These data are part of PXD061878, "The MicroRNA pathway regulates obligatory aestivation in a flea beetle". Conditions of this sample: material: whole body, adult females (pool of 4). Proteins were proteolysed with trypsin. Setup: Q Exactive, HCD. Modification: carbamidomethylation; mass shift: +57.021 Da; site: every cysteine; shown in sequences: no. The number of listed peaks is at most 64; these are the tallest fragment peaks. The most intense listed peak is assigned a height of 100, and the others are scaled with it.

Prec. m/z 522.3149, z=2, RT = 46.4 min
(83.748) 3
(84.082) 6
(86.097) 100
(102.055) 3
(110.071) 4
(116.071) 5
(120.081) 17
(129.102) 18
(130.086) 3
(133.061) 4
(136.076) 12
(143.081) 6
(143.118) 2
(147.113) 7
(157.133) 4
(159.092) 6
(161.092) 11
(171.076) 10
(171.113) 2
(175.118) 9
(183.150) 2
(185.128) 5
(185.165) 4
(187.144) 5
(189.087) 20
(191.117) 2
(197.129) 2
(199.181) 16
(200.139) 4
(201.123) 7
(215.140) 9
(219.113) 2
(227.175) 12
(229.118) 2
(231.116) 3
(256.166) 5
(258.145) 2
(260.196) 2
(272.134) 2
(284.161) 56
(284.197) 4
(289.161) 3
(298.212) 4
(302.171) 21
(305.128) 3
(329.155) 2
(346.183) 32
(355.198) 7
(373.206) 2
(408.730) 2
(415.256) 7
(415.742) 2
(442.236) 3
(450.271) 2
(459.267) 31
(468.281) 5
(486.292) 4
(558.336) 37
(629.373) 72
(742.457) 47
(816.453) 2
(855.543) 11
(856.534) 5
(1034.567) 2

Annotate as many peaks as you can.
y1 +R: 175.118
y2 +N: 289.161
y3 +G: 346.183
y4 +L: 459.267
y5 +V: 558.336
y6 +A: 629.373
y7 +L: 742.457
y8 +I: 855.543
b2 +ST: 189.087
b3 +I: 302.171
b4 +L: 415.256
b5 +A: 486.292
y2-NH3: 272.134
y3-NH3: 329.155
y4-NH3: 442.236
b2-H2O: 171.076
b3-H2O: 284.161
b5-H2O: 468.281
a2: 161.092
AV-CO internal: 143.118
LA-CO internal: 157.133
AV internal: 171.113
LA internal: 185.128
TI-CO internal: 187.144
TI-H2O internal: 197.129
IL-CO internal: 199.181
TI internal: 215.140
IL internal: 227.175
LAV internal: 284.197
ILA internal: 298.212
L/I immonium: 86.097

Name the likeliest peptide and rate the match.
STILAVLGNR (almost certain)

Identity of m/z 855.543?
The ion y8 accounts for m/z 855.543: the last 8 residues (ILAVLGNR), charge 1+.